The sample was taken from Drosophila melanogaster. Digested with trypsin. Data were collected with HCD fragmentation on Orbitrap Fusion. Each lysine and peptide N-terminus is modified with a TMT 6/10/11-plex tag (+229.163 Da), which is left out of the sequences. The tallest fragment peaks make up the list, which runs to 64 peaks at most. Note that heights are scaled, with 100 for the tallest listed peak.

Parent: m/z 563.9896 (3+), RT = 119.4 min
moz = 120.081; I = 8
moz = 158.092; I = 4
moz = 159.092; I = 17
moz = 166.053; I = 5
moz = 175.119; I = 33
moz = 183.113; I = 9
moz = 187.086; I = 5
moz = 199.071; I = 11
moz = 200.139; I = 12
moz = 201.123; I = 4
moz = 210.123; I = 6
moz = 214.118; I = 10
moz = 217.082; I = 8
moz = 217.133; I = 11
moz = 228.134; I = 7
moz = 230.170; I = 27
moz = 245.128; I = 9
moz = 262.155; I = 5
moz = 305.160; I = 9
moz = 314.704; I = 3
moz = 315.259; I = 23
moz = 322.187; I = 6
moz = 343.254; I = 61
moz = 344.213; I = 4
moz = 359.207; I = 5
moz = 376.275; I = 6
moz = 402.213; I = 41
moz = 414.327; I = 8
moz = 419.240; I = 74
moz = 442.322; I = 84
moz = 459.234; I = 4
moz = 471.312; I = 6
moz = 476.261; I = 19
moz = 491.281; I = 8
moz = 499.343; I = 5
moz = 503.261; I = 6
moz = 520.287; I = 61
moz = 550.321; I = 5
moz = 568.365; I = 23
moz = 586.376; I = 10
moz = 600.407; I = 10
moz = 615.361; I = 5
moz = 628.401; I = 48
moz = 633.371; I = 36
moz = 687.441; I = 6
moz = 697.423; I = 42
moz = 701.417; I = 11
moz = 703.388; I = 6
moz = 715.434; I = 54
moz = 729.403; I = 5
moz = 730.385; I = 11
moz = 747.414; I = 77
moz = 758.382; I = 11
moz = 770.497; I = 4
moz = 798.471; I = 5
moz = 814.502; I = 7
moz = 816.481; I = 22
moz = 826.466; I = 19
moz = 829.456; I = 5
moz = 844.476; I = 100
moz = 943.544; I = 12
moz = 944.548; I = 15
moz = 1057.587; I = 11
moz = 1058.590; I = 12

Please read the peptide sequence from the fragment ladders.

The neutral mass calculated from the precursor m/z 563.9896 and charge 3+ is 1688.947 Da.

y ions read from the C-terminal end; the starting point is water plus a proton (19.018):
y1 175.119: +156.101 = R
y2 322.187: +147.068 = F
y3 419.240: +97.053 = P
y4 520.287: +101.047 = T
y5 633.371: +113.084 = L/I
y6 747.414: +114.043 = N
The whole peptide (MH+) lies 942.54 above the last y ion, matching an unresolved gap

We read the b series from the N-terminus, starting from a proton (1.007):
b1 343.254: +342.247 = L/I with the terminal +229.16
b2 442.322: +99.068 = V
b3 628.401: +186.079 = W
b4 715.434: +87.033 = S
b5 844.476: +129.042 = E
b6 943.544: +99.068 = V
b7 1057.587: +114.043 = N

For the matched peptide, IVWSEVNLTPFR, the calculated mass is 1688.945 Da. These steps cannot tell L from I.

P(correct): 99%
Peak assignments: 844.476 b5 | 442.322 b2 | 747.414 y6 | 419.240 y3 | 343.254 b1 | 520.287 y4 | 715.434 b4 | 628.401 b3 | 697.423 b4-H2O | 402.213 y3-NH3 | 633.371 y5 | 175.119 y1 | 230.170 tag ion | 315.259 a1 | 816.481 a5 | 826.466 b5-H2O | 159.092 immonium W | 943.544 b6 | 1058.590 b7 iso1 | 200.139 int(NL-CO) | 199.071 int(SE-H2O) | 730.385 y6-NH3 | 1057.587 b7 | 217.133 int(PF-CO) | 600.407 a3 | 214.118 int(VN) | 245.128 int(PF) | 305.160 y2-NH3 | 217.082 int(SE) | 120.081 immonium F | 414.327 a2 | 228.134 int(NL) | 322.187 y2 | 503.261 y4-NH3 | 687.441 a4 | 210.123 y3++ | 829.456 y7-NH3 | 729.403 y6-H2O | 615.361 y5-H2O | 158.092 y1-NH3